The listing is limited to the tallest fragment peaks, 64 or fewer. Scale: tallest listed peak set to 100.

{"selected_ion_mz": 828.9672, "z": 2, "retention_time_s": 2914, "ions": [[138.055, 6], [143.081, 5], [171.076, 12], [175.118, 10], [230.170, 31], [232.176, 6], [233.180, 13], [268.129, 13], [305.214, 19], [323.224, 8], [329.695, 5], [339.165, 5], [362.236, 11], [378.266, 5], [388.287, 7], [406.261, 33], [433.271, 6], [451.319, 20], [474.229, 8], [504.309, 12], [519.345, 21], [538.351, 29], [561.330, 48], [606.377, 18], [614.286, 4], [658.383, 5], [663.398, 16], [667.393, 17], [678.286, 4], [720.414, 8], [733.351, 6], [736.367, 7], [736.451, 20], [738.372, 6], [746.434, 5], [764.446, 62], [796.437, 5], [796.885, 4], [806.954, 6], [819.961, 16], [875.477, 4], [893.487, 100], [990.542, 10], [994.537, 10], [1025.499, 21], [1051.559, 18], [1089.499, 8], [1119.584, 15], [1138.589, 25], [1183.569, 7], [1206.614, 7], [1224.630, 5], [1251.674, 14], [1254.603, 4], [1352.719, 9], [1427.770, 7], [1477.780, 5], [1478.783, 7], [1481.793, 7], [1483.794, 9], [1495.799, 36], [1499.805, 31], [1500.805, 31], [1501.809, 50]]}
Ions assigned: y1 451.319, y2 538.351, y3 667.393, y4 796.437, y5 893.487, y6 994.537, y7 1051.559, y8 1138.589, y9 1251.674, b1 406.261, b2 519.345, b3 606.377, b4 663.398, b5 764.446, b7 990.542, b8 1119.584, b9 1206.614, y5-H2O 875.477, b5-H2O 746.434, a1 378.266, a5 736.451, precursor-H2O++ 819.961, whole tag 305.214
Possible identities:
1. [+304.2071]-TLSGTPEESK[+304.2071], probability 99%
Mods: a TMTpro tag on the N-terminus and a TMTpro tag on K10
Elemental formula: C59[13C]14H123N13[15N]4O25
Calculated monoisotopic mass: 1655.9227 Da
Precursor mass error: -1.7 ppm
Explained intensity: 50%
Taxon: Homo sapiens
Neutral mass: 1655.920 Da
Stretches of unproven order: none

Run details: The sample analysed here came from Homo sapiens. Protein digestion was performed with trypsin. Setup: Orbitrap Exploris 480, HCD.